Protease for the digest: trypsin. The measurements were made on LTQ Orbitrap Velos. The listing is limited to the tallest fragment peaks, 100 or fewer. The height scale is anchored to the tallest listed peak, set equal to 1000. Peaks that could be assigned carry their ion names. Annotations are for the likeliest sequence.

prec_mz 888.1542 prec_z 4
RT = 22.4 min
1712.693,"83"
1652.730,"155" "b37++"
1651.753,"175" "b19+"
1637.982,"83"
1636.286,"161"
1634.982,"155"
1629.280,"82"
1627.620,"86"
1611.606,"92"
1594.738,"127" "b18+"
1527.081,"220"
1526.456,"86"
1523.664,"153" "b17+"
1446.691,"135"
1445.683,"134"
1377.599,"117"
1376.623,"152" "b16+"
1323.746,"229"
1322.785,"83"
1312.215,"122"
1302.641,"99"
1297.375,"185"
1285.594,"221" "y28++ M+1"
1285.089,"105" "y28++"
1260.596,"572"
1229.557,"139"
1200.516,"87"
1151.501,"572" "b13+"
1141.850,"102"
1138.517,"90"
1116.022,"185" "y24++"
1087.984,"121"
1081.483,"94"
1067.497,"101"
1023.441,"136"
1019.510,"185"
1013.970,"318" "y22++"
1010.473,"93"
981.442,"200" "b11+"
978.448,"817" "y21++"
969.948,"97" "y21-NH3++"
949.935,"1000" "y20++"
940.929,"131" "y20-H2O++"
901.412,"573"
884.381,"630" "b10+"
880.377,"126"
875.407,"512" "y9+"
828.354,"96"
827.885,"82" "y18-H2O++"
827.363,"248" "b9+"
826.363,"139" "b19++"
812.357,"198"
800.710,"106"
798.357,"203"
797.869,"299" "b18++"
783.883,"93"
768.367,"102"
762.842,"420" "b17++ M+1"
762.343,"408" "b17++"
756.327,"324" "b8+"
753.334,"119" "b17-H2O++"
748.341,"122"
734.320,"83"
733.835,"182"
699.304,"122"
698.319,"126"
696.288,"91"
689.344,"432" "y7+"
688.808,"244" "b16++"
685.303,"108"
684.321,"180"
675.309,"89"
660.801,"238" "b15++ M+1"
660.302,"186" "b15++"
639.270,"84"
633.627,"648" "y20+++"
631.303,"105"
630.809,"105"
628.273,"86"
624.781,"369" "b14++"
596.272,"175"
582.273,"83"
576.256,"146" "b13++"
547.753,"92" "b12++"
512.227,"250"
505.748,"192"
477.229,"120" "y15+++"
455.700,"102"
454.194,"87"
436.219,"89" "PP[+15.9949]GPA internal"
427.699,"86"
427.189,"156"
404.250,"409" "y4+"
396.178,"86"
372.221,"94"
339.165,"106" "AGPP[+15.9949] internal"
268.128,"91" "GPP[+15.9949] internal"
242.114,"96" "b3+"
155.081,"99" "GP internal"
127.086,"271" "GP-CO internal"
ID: GAP[+15.9949]GDRGEAGPP[+15.9949]GPAGFAGP[+15.9949]P[+15.9949]GADGQP[+15.9949]GAKGEP[+15.9949]GDTGVK, very weak, 35%
Measured neutral mass: 3548.588 Da